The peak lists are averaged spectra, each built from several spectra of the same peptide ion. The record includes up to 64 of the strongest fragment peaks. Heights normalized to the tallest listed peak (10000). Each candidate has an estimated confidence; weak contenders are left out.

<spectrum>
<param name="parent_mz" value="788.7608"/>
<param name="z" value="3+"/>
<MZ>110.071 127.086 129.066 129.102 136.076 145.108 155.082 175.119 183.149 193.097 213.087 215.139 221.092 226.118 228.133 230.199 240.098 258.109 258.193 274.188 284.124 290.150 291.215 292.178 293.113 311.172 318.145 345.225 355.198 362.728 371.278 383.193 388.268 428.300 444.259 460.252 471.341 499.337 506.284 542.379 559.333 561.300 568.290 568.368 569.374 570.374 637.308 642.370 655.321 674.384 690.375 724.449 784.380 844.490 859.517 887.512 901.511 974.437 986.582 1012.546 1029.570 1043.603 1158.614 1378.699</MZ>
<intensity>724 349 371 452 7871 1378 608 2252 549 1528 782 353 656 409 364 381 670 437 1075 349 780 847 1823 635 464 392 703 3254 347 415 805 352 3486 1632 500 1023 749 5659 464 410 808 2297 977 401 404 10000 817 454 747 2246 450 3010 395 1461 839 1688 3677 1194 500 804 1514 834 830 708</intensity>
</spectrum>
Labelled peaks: 175.119 [y1 +R], 274.188 [y2 +V], 345.225 [y3 +A], 460.252 [y4 +D], 561.300 [y5 +T], 674.384 [y6 +L], 844.490 [y8 +GL], 901.511 [y9 +G], 1029.570 [y10 +Q], 1158.614 [y11 +E], 1378.699 [y13 +GY], 258.193 [b1 +(+144.10)-L], 371.278 [b2 +I], 428.300 [b3 +G], 499.337 [b4 +A], 570.374 [b5 +A], 724.449 [b7 +PG], 887.512 [b8 +Y], 986.582 [b9 +V], 1043.603 [b10 +G], 1012.546 [y10-NH3], 506.284 [y10-H2O++], 230.199 [a1], 471.341 [a4], 542.379 [a5], 859.517 [a8], 127.086 [PG-CO internal], 129.066 [GA internal], 155.082 [PG internal], 193.097 [GY-CO internal], 215.139 [LT internal], 221.092 [GY internal], 226.118 [APG internal], 228.133 [GGL internal], 240.098 [EQ-H2O internal], 258.109 [EQ internal], 293.113 [YE internal], 318.145 [PGY internal], 637.308 [PGYVGY internal], 136.076 [imm. Y], 145.108 [whole tag]
Proposed peptides:
1. (+144.10)-LIGAAPGYVGYEQGGLLTDAVR | almost certain
Modified residues: an iTRAQ 4-plex tag on the N-terminus
Elemental formula: C104[13C]3H170N27[15N]O32
Calculated mass: 2363.2607 Da
Matched intensity: 79%
Bonds covered: 19 of 21
Order taken from the database: P6-G7, G15-L16

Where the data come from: The sample was prepared from Plasmodium falciparum. Fragmentation: HCD.